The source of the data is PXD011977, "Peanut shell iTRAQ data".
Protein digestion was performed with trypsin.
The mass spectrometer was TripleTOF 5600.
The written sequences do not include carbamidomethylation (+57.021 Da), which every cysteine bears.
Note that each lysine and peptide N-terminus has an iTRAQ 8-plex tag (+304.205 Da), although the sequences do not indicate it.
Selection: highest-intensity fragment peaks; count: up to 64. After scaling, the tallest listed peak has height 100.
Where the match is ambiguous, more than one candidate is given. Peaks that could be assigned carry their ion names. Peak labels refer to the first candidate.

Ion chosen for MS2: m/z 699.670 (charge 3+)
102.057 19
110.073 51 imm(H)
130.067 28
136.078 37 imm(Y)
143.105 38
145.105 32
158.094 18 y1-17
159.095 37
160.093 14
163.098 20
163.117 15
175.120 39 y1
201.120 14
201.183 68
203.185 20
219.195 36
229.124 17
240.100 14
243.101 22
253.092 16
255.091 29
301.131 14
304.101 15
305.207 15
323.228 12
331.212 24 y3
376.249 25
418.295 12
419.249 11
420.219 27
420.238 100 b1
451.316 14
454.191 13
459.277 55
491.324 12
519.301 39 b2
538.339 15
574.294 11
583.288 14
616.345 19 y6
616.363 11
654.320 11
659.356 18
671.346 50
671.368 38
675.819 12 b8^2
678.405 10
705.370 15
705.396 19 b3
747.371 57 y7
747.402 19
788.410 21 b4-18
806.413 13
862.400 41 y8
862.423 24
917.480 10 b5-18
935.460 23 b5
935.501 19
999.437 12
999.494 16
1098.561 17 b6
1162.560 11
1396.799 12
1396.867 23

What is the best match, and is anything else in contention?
{"DVWTEYHDMGVEGVR": "99%"}

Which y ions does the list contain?
y1, y3, y6, y7 and y8.

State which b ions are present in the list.
b1, b2, b3, b5, b6 and b8.

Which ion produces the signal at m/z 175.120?
The peak at m/z 175.120 is y1: the last residue (R), charge 1+.